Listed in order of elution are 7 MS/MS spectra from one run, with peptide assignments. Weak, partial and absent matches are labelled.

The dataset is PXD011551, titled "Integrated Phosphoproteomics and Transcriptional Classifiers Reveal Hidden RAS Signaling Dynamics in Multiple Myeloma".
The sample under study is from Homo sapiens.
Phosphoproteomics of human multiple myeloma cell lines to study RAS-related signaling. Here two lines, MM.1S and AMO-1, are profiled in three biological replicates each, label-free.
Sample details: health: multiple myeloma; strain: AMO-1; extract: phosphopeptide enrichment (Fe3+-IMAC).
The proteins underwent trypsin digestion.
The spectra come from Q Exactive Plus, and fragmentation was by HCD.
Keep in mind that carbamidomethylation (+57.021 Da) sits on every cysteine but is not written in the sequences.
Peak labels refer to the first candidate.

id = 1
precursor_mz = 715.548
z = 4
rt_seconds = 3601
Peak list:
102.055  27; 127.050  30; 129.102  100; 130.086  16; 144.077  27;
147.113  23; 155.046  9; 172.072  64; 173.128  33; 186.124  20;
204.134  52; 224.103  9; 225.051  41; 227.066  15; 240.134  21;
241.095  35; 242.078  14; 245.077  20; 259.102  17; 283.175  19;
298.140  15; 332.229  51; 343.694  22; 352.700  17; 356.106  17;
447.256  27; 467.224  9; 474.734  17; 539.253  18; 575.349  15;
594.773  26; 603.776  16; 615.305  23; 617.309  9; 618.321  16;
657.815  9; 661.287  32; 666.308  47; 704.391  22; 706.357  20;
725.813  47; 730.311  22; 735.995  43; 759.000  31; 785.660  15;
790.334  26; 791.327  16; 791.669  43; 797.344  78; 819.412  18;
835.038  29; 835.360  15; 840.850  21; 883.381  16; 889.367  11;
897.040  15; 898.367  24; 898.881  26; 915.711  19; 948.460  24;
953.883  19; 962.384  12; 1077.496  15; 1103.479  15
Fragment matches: none made
Hits: none found

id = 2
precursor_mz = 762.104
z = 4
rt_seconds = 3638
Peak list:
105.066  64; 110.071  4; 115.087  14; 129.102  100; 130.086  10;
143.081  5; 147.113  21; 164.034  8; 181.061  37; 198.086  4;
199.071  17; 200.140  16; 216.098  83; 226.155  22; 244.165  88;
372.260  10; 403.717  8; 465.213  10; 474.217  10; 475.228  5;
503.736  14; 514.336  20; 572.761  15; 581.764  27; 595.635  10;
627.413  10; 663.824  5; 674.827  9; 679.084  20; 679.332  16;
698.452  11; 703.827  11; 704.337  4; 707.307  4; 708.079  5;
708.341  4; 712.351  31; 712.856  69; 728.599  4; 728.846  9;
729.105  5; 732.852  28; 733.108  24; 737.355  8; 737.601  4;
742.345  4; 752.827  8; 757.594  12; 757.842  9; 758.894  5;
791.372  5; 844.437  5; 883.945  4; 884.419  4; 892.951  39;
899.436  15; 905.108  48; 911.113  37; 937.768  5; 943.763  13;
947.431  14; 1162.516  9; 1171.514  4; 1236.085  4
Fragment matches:
immonium H: 110.071
y1-18: 129.102
y1-17: 130.086
y1: 147.113
b2-18: 198.086
b2-17: 199.071
b2: 216.098
y2-18: 226.155
y2: 244.165
y3: 372.260
b8(2+): 475.228
b9(2+): 503.736
y5: 514.336
b11-98(2+): 581.764
y17(3+): 595.635
y6: 627.413
y7: 698.452
y26(4+): 708.079
prec-98(4+): 737.355
prec-98(4+) M+1: 737.601
prec-17(4+): 757.594
prec-17(4+) M+1: 757.842
y14(2+): 758.894
y16(2+): 844.437
y17-18(2+): 883.945
y17(2+): 892.951
y26(3+): 943.763
b11-98: 1162.516
Hits:
* SQPVREHDGSS(+79.97)PGNTGKENCEALAAKPK picked at isotope +1 (prob. 0.70)
* SQPVREHDGS(+79.97)SPGNTGKENCEALAAKPK picked at isotope +1 (prob. 0.20)

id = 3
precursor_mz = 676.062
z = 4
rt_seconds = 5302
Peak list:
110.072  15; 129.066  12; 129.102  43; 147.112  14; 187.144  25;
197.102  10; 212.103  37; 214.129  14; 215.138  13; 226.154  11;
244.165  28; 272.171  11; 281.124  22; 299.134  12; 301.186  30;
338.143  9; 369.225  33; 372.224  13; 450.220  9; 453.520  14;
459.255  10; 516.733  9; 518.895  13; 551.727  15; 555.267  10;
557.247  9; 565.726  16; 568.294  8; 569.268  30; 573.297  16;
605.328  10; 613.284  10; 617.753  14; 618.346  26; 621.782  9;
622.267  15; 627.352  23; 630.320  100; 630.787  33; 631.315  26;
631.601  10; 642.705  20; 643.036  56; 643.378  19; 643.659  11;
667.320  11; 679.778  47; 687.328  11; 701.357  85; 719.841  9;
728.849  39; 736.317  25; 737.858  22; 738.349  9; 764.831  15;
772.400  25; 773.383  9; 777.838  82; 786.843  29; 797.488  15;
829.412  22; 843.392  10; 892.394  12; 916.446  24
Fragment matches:
immonium H: 110.072
internal GA: 129.066
y1-18: 129.102
y1: 147.112
internal IT-28: 187.144
internal PN: 212.103
internal IT: 215.138
y2-18: 226.154
y2: 244.165
internal PNS-18: 281.124
internal PNS: 299.134
y3: 301.186
y4: 372.224
b4-18: 450.220
b12(3+): 453.520
y5: 459.255
b10-98(2+): 516.733
y13-18(2+): 555.267
b15(3+): 557.247
b10(2+): 565.726
y6: 573.297
b11(2+): 622.267
y7: 630.320
b12-98(2+): 630.787
b12(2+): 679.778
b13-98(2+): 687.328
y8: 701.357
y16-18(2+): 719.841
y16(2+): 728.849
b13(2+): 736.317
b14-98(2+): 737.858
y9: 772.400
b14-18(2+): 777.838
b14(2+): 786.843
y10: 829.412
b16-98(2+): 843.392
b16(2+): 892.394
y11: 916.446
Hits:
* SRSHTS(+79.97)EGAHLDITPNSGAAGNSAGPK picked at isotope +2 (prob. 0.50)
* SRS(+79.97)HTSEGAHLDITPNSGAAGNSAGPK picked at isotope +2 (prob. 0.25)
* S(+79.97)RSHTSEGAHLDITPNSGAAGNSAGPK picked at isotope +2 (prob. 0.15)
* SRSHT(+79.97)SEGAHLDITPNSGAAGNSAGPK picked at isotope +2 (prob. 0.10)

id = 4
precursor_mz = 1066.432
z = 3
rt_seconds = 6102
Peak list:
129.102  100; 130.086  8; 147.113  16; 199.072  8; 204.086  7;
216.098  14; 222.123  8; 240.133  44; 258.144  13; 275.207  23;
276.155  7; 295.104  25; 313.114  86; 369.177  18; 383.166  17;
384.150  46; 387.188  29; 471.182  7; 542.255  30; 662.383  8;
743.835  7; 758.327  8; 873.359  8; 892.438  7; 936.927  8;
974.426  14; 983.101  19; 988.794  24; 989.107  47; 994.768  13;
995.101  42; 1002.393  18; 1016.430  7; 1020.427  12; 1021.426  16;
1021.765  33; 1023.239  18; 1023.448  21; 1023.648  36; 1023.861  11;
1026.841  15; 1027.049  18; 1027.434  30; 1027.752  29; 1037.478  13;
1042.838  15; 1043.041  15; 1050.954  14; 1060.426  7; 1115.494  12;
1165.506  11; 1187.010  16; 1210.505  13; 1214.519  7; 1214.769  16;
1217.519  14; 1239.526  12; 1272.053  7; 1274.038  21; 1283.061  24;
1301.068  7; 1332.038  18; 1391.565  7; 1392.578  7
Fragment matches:
y1-18: 129.102
y1-17: 130.086
y1: 147.113
b2-17: 199.072
b2: 216.098
y2-18: 258.144
y2: 276.155
b3-17: 313.114
b4-18: 383.166
b4-17: 384.150
y3-18: 387.188
b5-17: 471.182
y4: 542.255
y13-98(2+): 743.835
y6: 758.327
y7: 873.359
y16-98(2+): 936.927
y8: 1002.393
prec-17(3+): 1060.426
y19-98(2+): 1115.494
y10: 1217.519
Hits:
* QSNASS(+79.97)DVEVEEKETS(+79.97)VSKEDTDHEEK picked at isotope +1 (prob. 0.50)
* QSNASS(+79.97)DVEVEEKET(+79.97)SVSKEDTDHEEK picked at isotope +1 (prob. 0.30)
* QSNAS(+79.97)SDVEVEEKETS(+79.97)VSKEDTDHEEK picked at isotope +1 (prob. 0.05)
* none of these (prob. 0.15)

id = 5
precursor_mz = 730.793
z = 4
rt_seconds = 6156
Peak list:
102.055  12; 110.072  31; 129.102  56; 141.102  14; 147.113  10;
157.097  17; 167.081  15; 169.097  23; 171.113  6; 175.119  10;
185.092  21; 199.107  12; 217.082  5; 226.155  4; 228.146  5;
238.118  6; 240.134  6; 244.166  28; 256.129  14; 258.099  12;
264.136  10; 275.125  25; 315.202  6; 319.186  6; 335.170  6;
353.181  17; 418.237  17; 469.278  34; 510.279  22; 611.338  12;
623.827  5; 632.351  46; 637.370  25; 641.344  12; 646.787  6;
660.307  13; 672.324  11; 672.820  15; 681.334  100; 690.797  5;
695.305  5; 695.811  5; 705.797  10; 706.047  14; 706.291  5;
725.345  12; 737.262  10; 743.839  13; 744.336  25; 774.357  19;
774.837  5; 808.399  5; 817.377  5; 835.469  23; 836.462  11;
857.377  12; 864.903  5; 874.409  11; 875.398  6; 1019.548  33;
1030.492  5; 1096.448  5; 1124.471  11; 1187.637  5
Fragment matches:
immonium E: 102.055
immonium H: 110.072
y1-18: 129.102
y1: 147.113
y2-18: 226.155
y2: 244.166
b2: 275.125
y3: 315.202
y18(3+): 695.305
prec-98(4+): 705.797
prec-98(4+) M+1: 706.047
b6-98: 737.262
y8-17: 857.377
y16-98(2+): 864.903
y8: 874.409
y10: 1030.492
Hits:
* HHYDS(+79.97)DEKS(+79.97)ETRENGVTDDLDAPK picked at isotope +2 (prob. 0.65)
* HHYDS(+79.97)DEKSET(+79.97)RENGVTDDLDAPK picked at isotope +2 (prob. 0.20)
* none of these (prob. 0.15)

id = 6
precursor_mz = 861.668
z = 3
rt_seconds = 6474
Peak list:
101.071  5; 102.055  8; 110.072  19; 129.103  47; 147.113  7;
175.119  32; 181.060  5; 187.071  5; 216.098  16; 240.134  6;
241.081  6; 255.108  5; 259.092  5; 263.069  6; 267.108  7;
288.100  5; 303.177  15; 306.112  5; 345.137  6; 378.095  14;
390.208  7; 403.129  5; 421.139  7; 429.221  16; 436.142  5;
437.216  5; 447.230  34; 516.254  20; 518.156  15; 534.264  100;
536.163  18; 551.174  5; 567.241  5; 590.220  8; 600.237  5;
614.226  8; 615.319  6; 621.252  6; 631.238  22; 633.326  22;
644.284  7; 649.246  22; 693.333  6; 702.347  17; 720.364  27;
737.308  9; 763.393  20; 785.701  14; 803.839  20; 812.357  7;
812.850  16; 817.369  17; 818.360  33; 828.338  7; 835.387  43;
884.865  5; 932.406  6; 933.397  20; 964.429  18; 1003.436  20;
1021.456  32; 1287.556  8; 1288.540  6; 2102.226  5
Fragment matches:
immonium Q: 101.071
immonium E: 102.055
y1: 175.119
internal EG: 187.071
internal SQ: 216.098
internal EE-18: 241.081
internal EE: 259.092
internal M(+15.99)D: 263.069
b3-18: 288.100
y2: 303.177
b3: 306.112
internal SQE: 345.137
internal M(+15.99)DD: 378.095
y3: 390.208
b4-18: 403.129
b4: 421.139
y4-18: 429.221
y4: 447.230
y5-18: 516.254
b5-18: 518.156
y5: 534.264
b5: 536.163
y6-18: 615.319
a6: 621.252
b6-18: 631.238
y6: 633.326
b6: 649.246
y7-18: 702.347
y7: 720.364
y8-18: 817.369
y8-17: 818.360
y8: 835.387
y9: 964.429
y10-18: 1003.436
y10: 1021.456
Hits:
* GTM(+15.99)DDISQEEGSS(+79.97)QGEDSVSGSQR picked at isotope +1 (prob. 0.50)
* GTM(+15.99)DDISQEEGS(+79.97)SQGEDSVSGSQR picked at isotope +1 (prob. 0.45)

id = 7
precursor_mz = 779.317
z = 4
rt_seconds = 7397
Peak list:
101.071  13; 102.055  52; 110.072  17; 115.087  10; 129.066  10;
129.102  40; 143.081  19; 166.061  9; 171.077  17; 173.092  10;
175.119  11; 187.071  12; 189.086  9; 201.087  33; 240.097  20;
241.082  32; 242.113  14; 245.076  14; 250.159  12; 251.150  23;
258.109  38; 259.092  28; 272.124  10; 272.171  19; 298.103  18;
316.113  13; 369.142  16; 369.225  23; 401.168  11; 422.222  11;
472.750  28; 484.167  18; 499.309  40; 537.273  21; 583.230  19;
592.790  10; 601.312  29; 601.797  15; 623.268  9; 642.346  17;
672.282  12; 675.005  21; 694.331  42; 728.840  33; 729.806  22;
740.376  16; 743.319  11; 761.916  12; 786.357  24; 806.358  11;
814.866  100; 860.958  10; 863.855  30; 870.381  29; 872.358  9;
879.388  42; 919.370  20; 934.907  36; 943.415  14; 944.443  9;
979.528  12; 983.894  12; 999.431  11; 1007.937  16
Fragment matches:
immonium Q: 101.071
a1: 102.055
internal AA-28: 115.087
internal GA: 129.066
internal AA: 143.081
internal AT: 173.092
y1: 175.119
internal DA: 187.071
internal AE: 201.087
internal EQ-18: 240.097
internal EE-18: 241.082
b2: 245.076
y4(2+): 250.159
internal EQ: 258.109
internal EE: 259.092
internal AAE: 272.124
y2: 272.171
b3-18: 298.103
b3: 316.113
internal AAEE: 401.168
y8(2+): 422.222
y9(2+): 472.750
b5-18: 484.167
y4: 499.309
y10(2+): 537.273
b6-18: 583.230
y11-17(2+): 592.790
b7: 672.282
y13(2+): 694.331
y14-98(2+): 728.840
b8: 743.319
y15-98(2+): 786.357
y16-98(2+): 814.866
y16(2+): 863.855
b9: 872.358
y17-98(2+): 879.388
y17-18(2+): 919.370
y18-98(2+): 943.415
y18-17(2+): 983.894
y19-98(2+): 1007.937
Hits:
* EDAEGVAAEEEQEGDS(+79.97)GEQETGATDARPR picked at isotope +1 (prob. 0.99)